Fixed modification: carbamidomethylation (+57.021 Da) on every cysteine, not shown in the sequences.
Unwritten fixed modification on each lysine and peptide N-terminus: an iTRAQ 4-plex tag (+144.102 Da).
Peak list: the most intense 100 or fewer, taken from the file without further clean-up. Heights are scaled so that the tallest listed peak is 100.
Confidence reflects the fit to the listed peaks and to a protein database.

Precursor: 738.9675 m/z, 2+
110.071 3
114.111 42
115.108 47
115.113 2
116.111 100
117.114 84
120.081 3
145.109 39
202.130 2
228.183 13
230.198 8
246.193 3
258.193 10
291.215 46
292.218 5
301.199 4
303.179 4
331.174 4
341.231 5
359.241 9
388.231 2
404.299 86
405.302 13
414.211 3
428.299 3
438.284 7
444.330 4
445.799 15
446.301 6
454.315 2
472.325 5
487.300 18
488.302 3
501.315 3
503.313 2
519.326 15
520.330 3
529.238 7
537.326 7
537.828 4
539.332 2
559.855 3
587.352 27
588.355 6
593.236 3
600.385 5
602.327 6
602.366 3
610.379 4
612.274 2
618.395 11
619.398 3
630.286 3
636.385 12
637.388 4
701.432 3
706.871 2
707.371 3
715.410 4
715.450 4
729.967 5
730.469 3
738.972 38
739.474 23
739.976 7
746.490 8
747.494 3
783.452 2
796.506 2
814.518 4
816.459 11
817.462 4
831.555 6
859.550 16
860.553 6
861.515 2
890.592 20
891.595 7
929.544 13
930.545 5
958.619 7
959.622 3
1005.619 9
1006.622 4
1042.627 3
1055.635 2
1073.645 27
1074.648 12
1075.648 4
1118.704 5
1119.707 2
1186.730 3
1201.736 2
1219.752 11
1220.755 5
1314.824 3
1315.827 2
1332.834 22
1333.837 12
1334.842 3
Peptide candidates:
- LTLDKVDLK | very strong
PTMs: only the fixed ones; Molecular formula: C59[13C]9H121N14[15N]3O18; Calculated monoisotopic mass: 1475.9289 Da; Bond coverage: 8 of 8; Source protein: Phosphoglycerate kinase 2 (Pgk2, P09041); Residues: 7-15; Organism: Mus musculus; Neutral mass: 1475.920 Da
Annotated peaks: [(114.111, "reporter"), (115.108, "reporter"), (115.113, "reporter"), (116.111, "reporter"), (117.114, "reporter"), (145.109, "whole tag"), (230.198, "a(1)"), (258.193, "b(1)"), (291.215, "y(1)"), (292.218, "y(1) iso1"), (341.231, "b(2)-H2O"), (359.241, "b(2)"), (388.231, "internal-DK"), (404.299, "y(2)"), (405.302, "y(2) iso1"), (444.330, "a(3)"), (445.799, "y(5)^2+"), (446.301, "y(5)^2+ iso1"), (454.315, "b(3)-H2O"), (472.325, "b(3)"), (487.300, "internal-DKV"), (488.302, "internal-DKV iso1"), (501.315, "y(3)-H2O"), (503.313, "y(6)^2+"), (519.326, "y(3)"), (520.330, "y(3) iso1"), (537.326, "b(7)^2+"), (537.828, "b(7)^2+ iso1"), (559.855, "y(7)^2+"), (587.352, "b(4)"), (588.355, "b(4) iso1"), (600.385, "y(4)-H2O"), (602.327, "internal-DKVD"), (602.366, "internal-TLDK"), (610.379, "y(8)^2+"), (618.395, "y(4)"), (619.398, "y(4) iso1"), (729.967, "prec-H2O^2+"), (730.469, "prec-H2O^2+ iso1"), (738.972, "prec^2+"), (739.474, "prec^2+ iso1"), (739.976, "prec^2+ iso2"), (831.555, "a(5)"), (859.550, "b(5)"), (860.553, "b(5) iso1"), (890.592, "y(5)"), (891.595, "y(5) iso1"), (958.619, "b(6)"), (959.622, "b(6) iso1"), (1005.619, "y(6)"), (1006.622, "y(6) iso1"), (1055.635, "b(7)-H2O"), (1073.645, "b(7)"), (1074.648, "b(7) iso1"), (1075.648, "b(7) iso2"), (1118.704, "y(7)"), (1119.707, "y(7) iso1"), (1186.730, "b(8)"), (1201.736, "y(8)-H2O"), (1219.752, "y(8)"), (1220.755, "y(8) iso1")]

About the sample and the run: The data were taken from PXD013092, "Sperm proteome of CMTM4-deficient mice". Species of origin: Mus musculus. The sample: material: sperm; itraq mix: Cmtm4 knockout and wild type. The protease used was trypsin. Recorded on Q Exactive.